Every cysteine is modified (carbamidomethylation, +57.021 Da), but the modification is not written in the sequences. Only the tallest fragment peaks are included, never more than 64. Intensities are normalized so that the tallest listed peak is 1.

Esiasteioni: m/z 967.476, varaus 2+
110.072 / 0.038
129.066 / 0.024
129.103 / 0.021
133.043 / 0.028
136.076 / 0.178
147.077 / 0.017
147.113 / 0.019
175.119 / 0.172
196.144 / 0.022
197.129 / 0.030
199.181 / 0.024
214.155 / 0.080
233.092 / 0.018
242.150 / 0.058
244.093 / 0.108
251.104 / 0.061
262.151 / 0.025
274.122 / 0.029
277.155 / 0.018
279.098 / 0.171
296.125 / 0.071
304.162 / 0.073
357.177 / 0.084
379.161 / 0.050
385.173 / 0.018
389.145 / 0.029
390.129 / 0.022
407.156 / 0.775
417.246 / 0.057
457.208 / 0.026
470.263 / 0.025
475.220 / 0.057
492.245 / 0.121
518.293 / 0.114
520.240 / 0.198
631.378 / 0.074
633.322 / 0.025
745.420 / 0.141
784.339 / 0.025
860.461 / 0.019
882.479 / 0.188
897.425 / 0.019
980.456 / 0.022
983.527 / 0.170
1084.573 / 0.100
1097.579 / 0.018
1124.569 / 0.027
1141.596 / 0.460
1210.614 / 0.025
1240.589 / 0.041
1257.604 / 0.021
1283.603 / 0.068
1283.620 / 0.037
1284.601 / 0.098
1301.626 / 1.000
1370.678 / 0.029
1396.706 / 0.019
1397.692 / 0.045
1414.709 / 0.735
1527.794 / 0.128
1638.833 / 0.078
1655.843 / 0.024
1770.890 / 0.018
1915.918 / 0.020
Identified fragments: y1 at 175.12; y2 at 304.16; y3 at 417.25; y4 at 518.29; y5 at 631.38; y6 at 745.42; y7 at 882.48; y8 at 983.53; y9 at 1084.57; y10 at 1141.60; y11 at 1301.63; y12 at 1414.71; y13 at 1527.79; y14 at 1655.84; y15 at 1770.89; b2 at 279.10; b3 at 407.16; b4 at 520.24; b5 at 633.32; y10-NH3 at 1124.57; y11-H2O at 1283.62; y11-NH3 at 1284.60; y12-H2O at 1396.71; y12-NH3 at 1397.69; y14-NH3 at 1638.83; b3-H2O at 389.15; b3-NH3 at 390.13; a2 at 251.10; a3 at 379.16; a4 at 492.25; QI-CO internal at 214.16; QI internal at 242.15; DQ internal at 244.09; IC internal at 274.12; DQI internal at 357.18; DQII internal at 470.26; imm H at 110.07; imm C(cam) at 133.04; imm Y at 136.08
Suggested sequence: YDQIICGTTHNLTIER, 99%
Intensity explained: 89%; Residues the ladder does not order: none

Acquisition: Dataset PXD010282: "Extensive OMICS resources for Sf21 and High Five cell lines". The study's record names Spodoptera frugiperda and Trichoplusia ni. Sample conditions: strain: Sf21; material: cells; extract: tryptic peptides, high pH reversed-phase prefractionated; method: MaxQuant Andromeda peak list, HCD FTMS. Digest: trypsin. These are deconvoluted peaks, so an ion of higher charge, the precursor included, can appear at its 1+ m/z.